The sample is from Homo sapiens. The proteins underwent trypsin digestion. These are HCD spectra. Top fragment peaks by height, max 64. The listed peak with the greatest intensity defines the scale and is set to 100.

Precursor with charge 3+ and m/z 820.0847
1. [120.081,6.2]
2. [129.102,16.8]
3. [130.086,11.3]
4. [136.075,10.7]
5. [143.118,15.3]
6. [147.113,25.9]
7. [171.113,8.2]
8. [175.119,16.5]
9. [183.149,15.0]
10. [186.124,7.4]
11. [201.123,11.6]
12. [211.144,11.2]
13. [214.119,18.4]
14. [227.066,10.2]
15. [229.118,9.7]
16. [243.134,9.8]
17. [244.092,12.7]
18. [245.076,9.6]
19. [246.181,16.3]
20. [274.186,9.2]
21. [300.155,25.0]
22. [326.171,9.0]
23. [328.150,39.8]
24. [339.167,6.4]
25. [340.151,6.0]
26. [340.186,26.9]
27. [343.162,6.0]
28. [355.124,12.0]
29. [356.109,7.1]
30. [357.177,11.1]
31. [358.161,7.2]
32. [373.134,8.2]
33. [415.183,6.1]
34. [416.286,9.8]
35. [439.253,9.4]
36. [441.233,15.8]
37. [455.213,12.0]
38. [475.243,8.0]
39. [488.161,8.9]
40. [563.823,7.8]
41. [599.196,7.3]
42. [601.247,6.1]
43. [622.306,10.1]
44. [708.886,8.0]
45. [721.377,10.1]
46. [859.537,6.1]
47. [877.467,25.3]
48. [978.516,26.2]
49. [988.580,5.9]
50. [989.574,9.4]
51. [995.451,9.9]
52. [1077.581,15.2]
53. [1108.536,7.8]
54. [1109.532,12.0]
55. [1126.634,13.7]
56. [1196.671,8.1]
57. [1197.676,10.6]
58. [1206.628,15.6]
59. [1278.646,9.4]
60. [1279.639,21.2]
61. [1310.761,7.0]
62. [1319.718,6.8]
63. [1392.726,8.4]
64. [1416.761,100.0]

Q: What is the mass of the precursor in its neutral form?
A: 2457.232 Da, found by subtracting 1.00728 from the m/z and multiplying the difference by 3.

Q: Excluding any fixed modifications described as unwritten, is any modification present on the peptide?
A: Yes. To report: carbamylation on the N-terminus.

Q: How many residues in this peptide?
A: Peptide length = 21 residues.

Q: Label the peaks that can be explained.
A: 1416.761 is y12; 340.186 is internal-PLE; 978.516 is y8; 877.467 is y7; 214.119 is b2; 175.119 is y1; 1206.628 is y10; 1077.581 is y9; 355.124 is internal-DEQ-H2O; 357.177 is internal-QDL; 136.075 is immonium Y; 622.306 is y4; 721.377 is y5; 439.253 is internal-VPLE; 488.161 is internal-DEQD; 373.134 is internal-DEQ; 475.243 is y3; 708.886 is y12++; 186.124 is a2; 358.161 is internal-IED; 1319.718 is y11; 120.081 is immonium F; 343.162 is b3; 340.151 is internal-IED-H2O

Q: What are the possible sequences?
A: [Carbamyl]-GIEDEQDLVPLEVTGVVFHYR [0.99]

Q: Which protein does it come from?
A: Neurocan core protein (NCAN, O14594), residues 145 to 165.

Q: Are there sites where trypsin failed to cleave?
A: No, none.

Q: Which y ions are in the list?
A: y1, y3, y4, y5, y7, y8, y9, y10, y11 and y12.

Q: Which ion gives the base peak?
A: For m/z 1416.761, the assignment is y12: the last 12 residues (PLEVTGVVFHYR), charge 1+.